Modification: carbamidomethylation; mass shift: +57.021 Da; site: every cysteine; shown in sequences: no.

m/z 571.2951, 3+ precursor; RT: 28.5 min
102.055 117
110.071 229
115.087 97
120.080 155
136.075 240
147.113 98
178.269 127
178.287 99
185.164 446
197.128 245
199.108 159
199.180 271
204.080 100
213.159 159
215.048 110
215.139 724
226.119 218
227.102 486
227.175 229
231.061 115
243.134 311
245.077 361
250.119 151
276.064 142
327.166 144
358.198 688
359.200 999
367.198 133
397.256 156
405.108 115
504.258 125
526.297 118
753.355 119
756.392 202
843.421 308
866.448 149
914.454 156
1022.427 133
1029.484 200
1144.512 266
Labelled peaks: 147.113 = y1; 397.256 = y3; 526.297 = y4; 756.392 = y6; 843.421 = y7; 914.454 = y8; 1029.484 = y9; 1144.512 = y10; 243.134 = b2; 102.055 = a1; 215.139 = a2; 110.071 = H immonium
Candidate: EIILVDDASTEEHLK
Match probability: 0.99
Elemental formula: C74H122N18O28; Matched intensity: 31%; Species: Homo sapiens; Observed mass: 1710.863 Da

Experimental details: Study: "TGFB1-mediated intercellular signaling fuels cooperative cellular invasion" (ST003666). The origin of the sample is Homo sapiens. The study asks how leader and follower cell subpopulations, isolated from a collectively invading cancer cell population by image-guided selection (SaGA), communicate during cooperative invasion. Conditioned media from the two subpopulations were compared by label-free proteomics to define differences in their secreted proteins. The sample: material: conditioned medium; strain: follower subpopulation. Protein cleavage by trypsin. Peptides were fragmented with HCD and the spectra were recorded on Thermo Orbitrap Fusion Lumos Tribrid.